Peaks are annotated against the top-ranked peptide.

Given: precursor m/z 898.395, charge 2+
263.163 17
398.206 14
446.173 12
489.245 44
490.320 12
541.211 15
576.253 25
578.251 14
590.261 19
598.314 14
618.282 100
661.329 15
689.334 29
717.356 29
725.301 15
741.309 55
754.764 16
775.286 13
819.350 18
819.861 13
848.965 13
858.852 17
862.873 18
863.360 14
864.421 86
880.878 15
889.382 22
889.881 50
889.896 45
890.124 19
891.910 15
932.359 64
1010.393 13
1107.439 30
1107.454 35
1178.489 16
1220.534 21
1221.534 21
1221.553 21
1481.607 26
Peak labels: y4 (489.245), y5 (618.282), y6 (717.356), y7 (864.421), y8 (1107.454), y9 (1220.534), y11 (1481.607), y11²⁺ (741.309), y13²⁺ (819.350), y14²⁺ (862.873), b6 (576.253), b7 (689.334), b8 (932.359), b10 (1178.489), b5-H2O (398.206), precursor-H2O²⁺ (889.382), precursor-NH3²⁺ (889.881), y9+i (1221.534)
Best match: ASGVTC(cam)LY(ph)FVEEGQR, probability 99%
Modified residues: carbamidomethylation on C6 and phosphorylation on Y8; Intensity explained: 64%; Bond coverage: 9 of 14; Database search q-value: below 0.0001; Species: Homo sapiens; Measured neutral mass: 1794.775 Da

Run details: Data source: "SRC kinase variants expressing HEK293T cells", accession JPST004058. The sample was sourced from Homo sapiens. Sample details: strain: HEK293T; material: cell lysate; extract: TiO2 phosphopeptide enrichment. Proteolysis: trypsin.